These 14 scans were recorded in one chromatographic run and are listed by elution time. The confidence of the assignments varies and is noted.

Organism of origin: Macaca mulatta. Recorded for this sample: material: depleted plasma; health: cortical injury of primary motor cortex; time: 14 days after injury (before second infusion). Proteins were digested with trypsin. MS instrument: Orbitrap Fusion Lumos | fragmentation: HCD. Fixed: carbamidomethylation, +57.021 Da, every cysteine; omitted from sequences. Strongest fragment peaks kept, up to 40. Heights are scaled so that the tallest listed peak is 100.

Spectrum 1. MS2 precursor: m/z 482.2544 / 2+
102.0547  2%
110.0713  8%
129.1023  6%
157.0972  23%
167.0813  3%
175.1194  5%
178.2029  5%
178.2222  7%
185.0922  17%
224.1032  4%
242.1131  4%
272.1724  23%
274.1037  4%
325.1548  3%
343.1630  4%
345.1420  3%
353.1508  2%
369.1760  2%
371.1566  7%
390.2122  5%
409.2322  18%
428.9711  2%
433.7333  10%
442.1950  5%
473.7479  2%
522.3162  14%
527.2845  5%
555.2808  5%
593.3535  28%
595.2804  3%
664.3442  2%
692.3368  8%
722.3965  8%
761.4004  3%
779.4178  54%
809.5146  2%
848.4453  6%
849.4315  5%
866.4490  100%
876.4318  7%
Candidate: SPPANGAPPR (prob. 0.40) / PSPANGAPPR (prob. 0.05) / SPGQPPPAGR (prob. 0.05)
Matched peaks for the first candidate:
mz,ion
779.4178,y_8
272.1724,y_2
157.0972,a_2
185.0922,b_2
692.3368,b_8
175.1194,y_1
390.2122,y_8(2+)
595.2804,b_7
167.0813,b_2-H2O
664.3442,a_8

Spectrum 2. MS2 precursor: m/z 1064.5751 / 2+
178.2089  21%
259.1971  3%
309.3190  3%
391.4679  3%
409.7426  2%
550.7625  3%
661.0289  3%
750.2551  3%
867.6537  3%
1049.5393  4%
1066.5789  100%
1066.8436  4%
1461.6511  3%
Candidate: unknown

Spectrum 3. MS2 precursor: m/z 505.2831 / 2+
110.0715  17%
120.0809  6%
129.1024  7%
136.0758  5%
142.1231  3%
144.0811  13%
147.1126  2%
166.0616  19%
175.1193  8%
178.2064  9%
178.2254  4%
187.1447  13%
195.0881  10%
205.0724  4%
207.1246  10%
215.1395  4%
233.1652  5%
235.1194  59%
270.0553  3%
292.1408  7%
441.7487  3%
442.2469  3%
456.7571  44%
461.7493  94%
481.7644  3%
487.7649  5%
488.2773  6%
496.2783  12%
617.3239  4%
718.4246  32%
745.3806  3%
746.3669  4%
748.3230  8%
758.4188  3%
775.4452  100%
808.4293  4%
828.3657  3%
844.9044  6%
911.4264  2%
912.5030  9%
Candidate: no confident match

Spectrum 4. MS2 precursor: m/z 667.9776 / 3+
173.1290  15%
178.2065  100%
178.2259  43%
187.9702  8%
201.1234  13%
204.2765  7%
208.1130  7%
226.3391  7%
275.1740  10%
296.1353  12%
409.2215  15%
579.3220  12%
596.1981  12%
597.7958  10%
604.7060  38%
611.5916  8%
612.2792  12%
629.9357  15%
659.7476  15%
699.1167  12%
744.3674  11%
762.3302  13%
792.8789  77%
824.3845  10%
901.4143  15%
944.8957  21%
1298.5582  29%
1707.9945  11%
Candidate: VTGCPPFDEHKCLAEGGK (prob. 0.60)
Matched peaks:
mz,ion
792.8789,y_14(2+)
173.1290,a_2
901.4143,y_16(2+)
201.1234,b_2
762.3302,b_13-H2O(2+)
612.2792,b_6

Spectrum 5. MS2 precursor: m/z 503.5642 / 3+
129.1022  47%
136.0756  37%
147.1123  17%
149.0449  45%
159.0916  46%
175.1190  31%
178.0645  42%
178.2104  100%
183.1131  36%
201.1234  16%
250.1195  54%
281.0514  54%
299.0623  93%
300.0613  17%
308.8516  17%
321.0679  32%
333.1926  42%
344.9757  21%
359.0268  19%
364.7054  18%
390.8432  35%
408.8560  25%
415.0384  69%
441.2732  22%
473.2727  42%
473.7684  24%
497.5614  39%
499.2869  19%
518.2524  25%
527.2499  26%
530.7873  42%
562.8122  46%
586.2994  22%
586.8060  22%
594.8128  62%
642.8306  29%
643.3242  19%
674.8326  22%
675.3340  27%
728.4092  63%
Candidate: CCQDGVTRLPM[Oxidation]R (prob. 0.90)
Matched peaks:
mz,ion
594.8128,y_10(2+)
562.8122,y_10-CH4SO(2+)
530.7873,y_9(2+)
473.2727,y_8(2+)
497.5614,prec-H2O(3+)
321.0679,b_2
175.1190,y_1
642.8306,y_11-CH4SO(2+)
675.3340,y_11(2+) 13C
586.8060,y_10-NH3(2+) 13C
586.2994,y_10-NH3(2+)
441.2732,y_8-CH4SO(2+)
674.8326,y_11(2+)

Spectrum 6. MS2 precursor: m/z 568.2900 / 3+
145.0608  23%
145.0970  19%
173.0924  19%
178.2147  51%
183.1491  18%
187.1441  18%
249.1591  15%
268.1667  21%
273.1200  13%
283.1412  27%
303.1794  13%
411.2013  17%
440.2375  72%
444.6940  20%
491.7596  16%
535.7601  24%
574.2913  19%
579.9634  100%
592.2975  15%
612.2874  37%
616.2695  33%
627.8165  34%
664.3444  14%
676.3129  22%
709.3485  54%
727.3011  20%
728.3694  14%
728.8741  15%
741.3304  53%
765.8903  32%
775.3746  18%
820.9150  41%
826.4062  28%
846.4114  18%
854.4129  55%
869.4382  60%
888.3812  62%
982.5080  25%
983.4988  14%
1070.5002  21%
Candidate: unknown
Seems to contain ions of: SGQSEDRQPLPGQQMTLKIEGDHGAR, charge 5, m/z 567.88; its peaks: b_2 145.0608, b_3 273.1200, y_3 303.1794, y_4 440.2375, y_6 612.2874, y_7 741.3304, y_8 854.4129, b_8 888.3812, y_9 982.5080

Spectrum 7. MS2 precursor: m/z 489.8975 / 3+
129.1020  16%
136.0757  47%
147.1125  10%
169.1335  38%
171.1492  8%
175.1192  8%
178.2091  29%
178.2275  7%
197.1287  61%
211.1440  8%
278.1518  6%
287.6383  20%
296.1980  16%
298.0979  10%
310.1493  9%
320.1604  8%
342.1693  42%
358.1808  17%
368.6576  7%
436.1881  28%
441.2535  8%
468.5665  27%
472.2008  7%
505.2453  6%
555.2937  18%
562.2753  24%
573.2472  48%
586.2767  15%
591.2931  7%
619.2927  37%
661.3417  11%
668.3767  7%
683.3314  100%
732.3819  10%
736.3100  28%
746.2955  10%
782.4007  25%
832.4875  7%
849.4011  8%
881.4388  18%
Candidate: no reliable match

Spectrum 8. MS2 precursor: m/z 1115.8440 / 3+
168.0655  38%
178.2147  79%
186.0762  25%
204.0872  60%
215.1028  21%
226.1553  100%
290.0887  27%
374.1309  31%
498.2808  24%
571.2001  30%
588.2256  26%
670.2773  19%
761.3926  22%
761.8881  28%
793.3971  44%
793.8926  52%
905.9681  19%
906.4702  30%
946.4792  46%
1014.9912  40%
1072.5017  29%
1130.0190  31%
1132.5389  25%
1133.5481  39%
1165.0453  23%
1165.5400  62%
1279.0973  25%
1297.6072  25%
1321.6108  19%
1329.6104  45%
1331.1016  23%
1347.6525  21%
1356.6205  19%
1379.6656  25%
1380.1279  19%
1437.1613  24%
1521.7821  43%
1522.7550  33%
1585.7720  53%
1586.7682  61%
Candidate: not identified

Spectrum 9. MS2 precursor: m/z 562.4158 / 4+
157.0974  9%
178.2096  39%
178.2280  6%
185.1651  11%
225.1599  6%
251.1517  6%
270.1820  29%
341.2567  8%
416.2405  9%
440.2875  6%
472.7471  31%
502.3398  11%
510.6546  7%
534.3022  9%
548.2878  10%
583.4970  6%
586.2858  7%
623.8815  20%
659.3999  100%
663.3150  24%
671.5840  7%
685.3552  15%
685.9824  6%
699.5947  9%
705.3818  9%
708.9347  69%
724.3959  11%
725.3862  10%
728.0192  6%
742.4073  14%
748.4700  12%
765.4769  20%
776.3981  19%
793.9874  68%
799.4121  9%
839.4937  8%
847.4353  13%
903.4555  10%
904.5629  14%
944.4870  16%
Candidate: no peptide assigned
Seems to contain ions of: VGLVAVDKGVFVLNKK, charge 3, m/z 562.68; its peaks: b_2 157.0974, b_3 270.1820, b_5 440.2875, y_6 748.4700, b_9 839.4937, y_8 904.5629

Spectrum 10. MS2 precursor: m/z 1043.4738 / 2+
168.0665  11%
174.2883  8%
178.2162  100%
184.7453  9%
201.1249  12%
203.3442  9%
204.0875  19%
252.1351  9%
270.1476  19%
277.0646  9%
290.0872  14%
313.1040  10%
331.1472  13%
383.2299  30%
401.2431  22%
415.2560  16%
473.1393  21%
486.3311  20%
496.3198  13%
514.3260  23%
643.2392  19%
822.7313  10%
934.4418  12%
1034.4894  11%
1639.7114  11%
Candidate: no reliable match

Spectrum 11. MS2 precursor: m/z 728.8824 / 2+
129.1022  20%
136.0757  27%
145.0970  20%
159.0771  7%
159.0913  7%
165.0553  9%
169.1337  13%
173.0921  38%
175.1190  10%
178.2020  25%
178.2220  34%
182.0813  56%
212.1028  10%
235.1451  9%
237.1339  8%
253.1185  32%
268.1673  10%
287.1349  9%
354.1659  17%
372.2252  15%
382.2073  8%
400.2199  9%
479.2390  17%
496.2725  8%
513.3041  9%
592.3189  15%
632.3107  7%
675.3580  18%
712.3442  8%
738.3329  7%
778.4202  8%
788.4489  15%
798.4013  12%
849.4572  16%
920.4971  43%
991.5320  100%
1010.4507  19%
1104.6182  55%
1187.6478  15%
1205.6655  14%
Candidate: unknown

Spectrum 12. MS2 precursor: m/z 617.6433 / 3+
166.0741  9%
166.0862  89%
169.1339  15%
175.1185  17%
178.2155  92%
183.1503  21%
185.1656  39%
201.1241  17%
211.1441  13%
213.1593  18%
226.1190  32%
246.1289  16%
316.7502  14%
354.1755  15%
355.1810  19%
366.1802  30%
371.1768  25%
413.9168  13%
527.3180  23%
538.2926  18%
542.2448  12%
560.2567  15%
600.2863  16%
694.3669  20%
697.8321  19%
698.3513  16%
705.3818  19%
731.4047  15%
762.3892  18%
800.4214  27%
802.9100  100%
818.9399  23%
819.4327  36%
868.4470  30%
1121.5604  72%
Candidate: unidentified

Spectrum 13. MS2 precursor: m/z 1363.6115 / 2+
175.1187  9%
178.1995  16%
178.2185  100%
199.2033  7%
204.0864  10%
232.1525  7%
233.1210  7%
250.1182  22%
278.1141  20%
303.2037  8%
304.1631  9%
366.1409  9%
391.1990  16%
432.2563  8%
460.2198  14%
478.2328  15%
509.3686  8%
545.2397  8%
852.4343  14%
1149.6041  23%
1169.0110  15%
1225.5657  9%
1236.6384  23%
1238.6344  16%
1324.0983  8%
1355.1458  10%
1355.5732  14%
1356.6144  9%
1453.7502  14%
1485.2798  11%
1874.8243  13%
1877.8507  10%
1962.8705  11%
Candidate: unassigned
Seems to contain ions of: NYLSMVGSCCTSESPTVCFLKER, charge 2, m/z 1363.11; its peaks: y_1 175.1187, b_2 278.1141, y_2 304.1631, b_3 391.1990, y_3 432.2563, b_4 478.2328, y_6 852.4343, y_9 1149.6041, y_10 1236.6384

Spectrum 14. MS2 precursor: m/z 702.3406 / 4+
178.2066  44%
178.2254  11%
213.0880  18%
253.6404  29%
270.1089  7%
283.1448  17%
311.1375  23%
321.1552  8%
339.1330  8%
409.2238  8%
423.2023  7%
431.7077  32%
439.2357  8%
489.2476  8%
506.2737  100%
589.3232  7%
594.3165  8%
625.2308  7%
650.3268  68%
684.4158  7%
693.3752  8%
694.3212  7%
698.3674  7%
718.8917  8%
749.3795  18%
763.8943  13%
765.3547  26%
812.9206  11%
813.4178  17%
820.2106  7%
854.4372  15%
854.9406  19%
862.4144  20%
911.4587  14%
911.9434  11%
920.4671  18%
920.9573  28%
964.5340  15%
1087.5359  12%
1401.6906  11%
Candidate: no reliable match